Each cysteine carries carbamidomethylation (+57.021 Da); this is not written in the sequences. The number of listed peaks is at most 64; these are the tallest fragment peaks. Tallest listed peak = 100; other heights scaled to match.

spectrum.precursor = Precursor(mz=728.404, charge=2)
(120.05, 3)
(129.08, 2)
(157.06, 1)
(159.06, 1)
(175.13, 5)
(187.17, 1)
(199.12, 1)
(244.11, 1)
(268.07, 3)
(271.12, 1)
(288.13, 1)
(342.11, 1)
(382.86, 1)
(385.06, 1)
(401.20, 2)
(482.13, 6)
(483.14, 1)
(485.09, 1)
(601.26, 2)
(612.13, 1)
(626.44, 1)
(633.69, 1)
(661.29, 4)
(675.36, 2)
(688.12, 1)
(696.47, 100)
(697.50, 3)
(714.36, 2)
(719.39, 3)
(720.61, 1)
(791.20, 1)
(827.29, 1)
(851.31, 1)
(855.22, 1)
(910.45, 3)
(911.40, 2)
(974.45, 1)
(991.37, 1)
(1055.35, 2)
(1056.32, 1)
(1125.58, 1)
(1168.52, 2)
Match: [-17.0265]-QRVDM[+15.9949]LLAELLR
ID confidence: high, 99%
Close rivals: none close
Modified residues: cyclisation to pyroglutamate on the N-terminus and oxidation on M5
Calculated mass: 1454.7915 Da
Share of listed intensity explained: 14%
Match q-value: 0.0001
Protein: Mediator of RNA polymerase II transcription subunit 6 (MED6, Q8MSX2)
Residues: 181-192
Protein's organism: Drosophila melanogaster
Stretches of unproven order: Q1-R2, V3-D4, M5-E9
Interpreted peaks:
175.13 y1
288.13 y2
401.20 y3
268.07 b2
482.13 b4
1168.52 b10
719.39 precursor-H2O(2+)
483.14 b4 M+1

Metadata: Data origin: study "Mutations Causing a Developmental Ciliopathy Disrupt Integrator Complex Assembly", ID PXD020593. The study's record names Drosophila melanogaster and Homo sapiens. The sample: strain: S2. Proteolysis: trypsin. Source instrument: Orbitrap Fusion. Fragment tolerance: 0.5 m/z.